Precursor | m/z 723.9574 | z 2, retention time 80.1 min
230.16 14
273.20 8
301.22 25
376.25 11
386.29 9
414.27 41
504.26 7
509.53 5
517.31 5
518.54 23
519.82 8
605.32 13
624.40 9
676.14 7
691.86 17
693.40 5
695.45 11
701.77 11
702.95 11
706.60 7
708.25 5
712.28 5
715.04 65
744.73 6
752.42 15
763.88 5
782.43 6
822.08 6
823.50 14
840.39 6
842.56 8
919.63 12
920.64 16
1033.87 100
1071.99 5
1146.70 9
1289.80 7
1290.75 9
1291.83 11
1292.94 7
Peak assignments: 273.20: a1; 301.22: b1; 376.25: y1; 386.29: a2; 414.27: b2; 504.26: y2; 517.31: y7++; 605.32: y3; 624.40: b4; 695.45: b5; 715.04: parent-H2O++; 752.42: y4; 823.50: y5; 842.56: b6; 1146.70: y8
Putative peptide: (+229.16)-ALPLAFTQK(+229.16)
Certainty: 0.99
Competing matches: none in contention
Molecular formula: C63[13C]8H117N13[15N]2O16
Calculated monoisotopic mass: 1445.9012 Da
Share of listed intensity explained: 45%
Bonds covered: 7 of 8
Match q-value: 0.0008
Measured neutral mass: 1445.900 Da
Specificity: one end was not made by the enzyme
Residues the ladder does not order: P3-L4

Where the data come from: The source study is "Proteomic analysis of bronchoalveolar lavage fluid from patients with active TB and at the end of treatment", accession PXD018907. Biological source: Homo sapiens. Recorded for this sample: material: bronchoalveolar lavage fluid supernatant; mixed groups: active TB pretreatment and end of treatment in one TMT set; extract: albumin and IgG depleted, C18 StageTip fractionated peptides; fraction: fraction 8. Digestion protease: trypsin. Fragment spectra were generated by CID and measured on Orbitrap Fusion Lumos. Low-resolution MS/MS; allow 0.5 m/z on fragment masses.